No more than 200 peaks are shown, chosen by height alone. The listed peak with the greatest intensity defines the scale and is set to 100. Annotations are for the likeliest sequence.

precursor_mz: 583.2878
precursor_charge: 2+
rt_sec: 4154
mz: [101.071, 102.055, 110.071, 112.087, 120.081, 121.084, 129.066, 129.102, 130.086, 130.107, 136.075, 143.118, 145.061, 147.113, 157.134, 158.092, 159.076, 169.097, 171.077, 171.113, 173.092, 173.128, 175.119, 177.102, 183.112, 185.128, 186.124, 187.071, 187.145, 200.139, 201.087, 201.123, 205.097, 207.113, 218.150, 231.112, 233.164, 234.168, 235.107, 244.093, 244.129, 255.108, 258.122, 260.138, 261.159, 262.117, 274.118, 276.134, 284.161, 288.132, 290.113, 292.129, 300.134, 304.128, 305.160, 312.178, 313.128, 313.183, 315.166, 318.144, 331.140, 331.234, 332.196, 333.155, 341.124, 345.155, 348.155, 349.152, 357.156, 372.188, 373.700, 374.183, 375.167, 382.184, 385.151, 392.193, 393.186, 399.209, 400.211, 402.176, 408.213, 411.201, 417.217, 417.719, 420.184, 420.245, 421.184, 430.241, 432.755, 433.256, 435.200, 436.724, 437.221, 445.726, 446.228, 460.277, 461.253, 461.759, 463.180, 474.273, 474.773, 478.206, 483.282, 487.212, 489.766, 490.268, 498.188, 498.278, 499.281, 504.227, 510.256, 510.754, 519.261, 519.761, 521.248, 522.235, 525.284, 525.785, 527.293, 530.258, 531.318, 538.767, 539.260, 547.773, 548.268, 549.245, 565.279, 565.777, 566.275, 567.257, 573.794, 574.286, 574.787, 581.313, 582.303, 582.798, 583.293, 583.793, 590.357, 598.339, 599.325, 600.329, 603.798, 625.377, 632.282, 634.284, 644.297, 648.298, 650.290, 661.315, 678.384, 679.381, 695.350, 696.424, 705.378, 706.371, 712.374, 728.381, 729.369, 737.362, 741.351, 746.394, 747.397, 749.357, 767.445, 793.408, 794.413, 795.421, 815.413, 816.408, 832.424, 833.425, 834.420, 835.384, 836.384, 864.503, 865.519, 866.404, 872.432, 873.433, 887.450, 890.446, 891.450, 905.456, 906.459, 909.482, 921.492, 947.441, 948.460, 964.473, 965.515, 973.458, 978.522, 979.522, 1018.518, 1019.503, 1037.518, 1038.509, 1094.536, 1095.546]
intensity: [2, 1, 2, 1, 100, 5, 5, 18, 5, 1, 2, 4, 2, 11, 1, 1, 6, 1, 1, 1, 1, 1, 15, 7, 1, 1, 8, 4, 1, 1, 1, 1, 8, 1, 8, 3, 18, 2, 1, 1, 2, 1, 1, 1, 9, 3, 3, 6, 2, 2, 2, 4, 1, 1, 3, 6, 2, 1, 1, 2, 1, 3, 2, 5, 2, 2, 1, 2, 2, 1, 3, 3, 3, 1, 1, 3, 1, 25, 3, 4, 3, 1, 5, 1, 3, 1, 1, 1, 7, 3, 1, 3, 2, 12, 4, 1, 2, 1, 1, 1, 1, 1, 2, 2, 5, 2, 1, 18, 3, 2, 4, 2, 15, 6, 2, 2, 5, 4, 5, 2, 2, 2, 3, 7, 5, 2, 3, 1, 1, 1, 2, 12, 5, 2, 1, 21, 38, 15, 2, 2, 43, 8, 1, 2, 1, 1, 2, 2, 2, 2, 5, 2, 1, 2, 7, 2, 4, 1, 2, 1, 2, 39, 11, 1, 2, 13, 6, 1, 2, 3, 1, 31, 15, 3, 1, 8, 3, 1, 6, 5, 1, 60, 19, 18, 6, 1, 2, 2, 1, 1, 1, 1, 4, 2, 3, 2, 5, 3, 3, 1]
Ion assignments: y1 = 175.119; y2 = 312.178; y3 = 399.209; y4 = 498.278; y5 = 599.325; y6 = 746.394; y6^2 = 373.700; y7 = 833.425; y7^2 = 417.217; y8 = 890.446; y8^2 = 445.726; y9 = 1037.518; y9^2 = 519.261; y10 = 1094.536; y10^2 = 547.773; b2 = 129.066; b3 = 276.134; b4 = 333.155; b5 = 420.184; b6 = 567.257; y1-17 = 158.092; y3-17 = 382.184; y5-18 = 581.313; y6-18 = 728.381; y6-17 = 729.369; y7-18 = 815.413; y7-18^2 = 408.213; y8-18 = 872.432; y8-18^2 = 436.724; y9-18 = 1019.503; y9-18^2 = 510.256; y10-18^2 = 538.767; y10-17^2 = 539.260; b3-18 = 258.122; b5-18 = 402.176; b6-18 = 549.245; b7-18 = 650.290; b8-18 = 749.357; b10-18 = 973.458; a2 = 101.071; a4 = 305.160; a5 = 392.193; precursor-18^2 = 574.286; precursor^2 = 583.293; internal-GS = 145.061; internal-TV-28 = 173.128; internal-GF-28 = 177.102; internal-TV-18 = 183.112; internal-TV = 201.123; internal-GF = 205.097; internal-SF-28 = 207.113; internal-SF = 235.107; internal-GFG = 262.117; internal-FGS-18 = 274.118; internal-FGS = 292.129; internal-GFGS = 349.152; immonium H = 110.071; immonium R-17 = 112.087; immonium F = 120.081; immonium F isotope = 121.084; y2 isotope = 313.183; y3 isotope = 400.211; y7^2 isotope = 417.719; b5 isotope = 421.184; y8^2 isotope = 446.228; y4 isotope = 499.281; y9-18^2 isotope = 510.754; y9^2 isotope = 519.761; precursor-18^2 isotope = 574.787; precursor^2 isotope = 583.793; y5 isotope = 600.329; y6 isotope = 747.397; y8-18 isotope = 873.433; y8 isotope = 891.450; y10 isotope = 1095.546
Peptide matches:
1) AGFGSFTVSHR | 0.99
Modified residues: none
Error: -5.6 ppm
Matched intensity: 62%
Backbone bonds with an ion: 10 of 10
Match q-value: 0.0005
Precursor neutral mass: 1164.561 Da
Peptide ends: one end was not made by the enzyme

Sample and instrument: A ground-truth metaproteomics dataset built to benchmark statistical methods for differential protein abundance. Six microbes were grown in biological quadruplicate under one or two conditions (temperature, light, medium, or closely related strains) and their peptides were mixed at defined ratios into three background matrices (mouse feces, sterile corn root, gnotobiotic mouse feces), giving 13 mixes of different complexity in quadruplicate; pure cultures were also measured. Enzyme used for proteolysis: trypsin. The mass spectrometer used was Orbitrap Exploris 480, with HCD as the fragmentation method.